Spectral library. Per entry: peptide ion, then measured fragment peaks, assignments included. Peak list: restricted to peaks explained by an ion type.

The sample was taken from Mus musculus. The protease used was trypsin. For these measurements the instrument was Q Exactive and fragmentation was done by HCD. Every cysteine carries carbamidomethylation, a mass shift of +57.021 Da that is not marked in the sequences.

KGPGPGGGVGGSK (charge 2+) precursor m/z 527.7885
1) 84.081:98.4 "immonium K-NH3"
2) 101.108:14.0 "a(1)"
3) 129.103:100.0 "y(1)-H2O"
4) 130.087:14.5 "y(1)-NH3"
5) 147.113:37.9 "y(1)"
6) 186.123:8.3 "b(2)"
7) 234.146:9.2 "y(2)"
8) 358.191:9.6 "y(9)++"
9) 435.229:21.8 "y(11)++"
10) 463.741:9.1 "y(12)++"
11) 518.786:8.7 "p-H2O++"
12) 715.377:9.3 "y(9)"
13) 772.401:8.3 "y(10)"
14) 821.427:4.6 "b(11)"
15) 869.444:7.1 "y(11)"
16) 926.477:13.0 "y(12)"
Probability correct: 99%

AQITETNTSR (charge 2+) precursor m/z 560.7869
1) 84.045:11.7 "immonium E-H2O"
2) 86.097:34.1 "immonium L/I"
3) 101.071:15.6 "immonium Q"
4) 102.055:6.4 "immonium E"
5) 175.119:21.9 "y(1)"
6) 183.077:31.8 "b(2)-NH3"
7) 200.103:100.0 "b(2)"
8) 313.186:4.5 "b(3)"
9) 516.251:4.6 "y(9)-H2O++"
10) 543.272:5.6 "b(5)"
11) 552.273:8.1 "p-NH3++"
12) 578.285:11.0 "y(5)"
13) 707.337:15.9 "y(6)"
14) 808.380:46.1 "y(7)"
15) 921.467:44.9 "y(8)"
Probability correct: 99%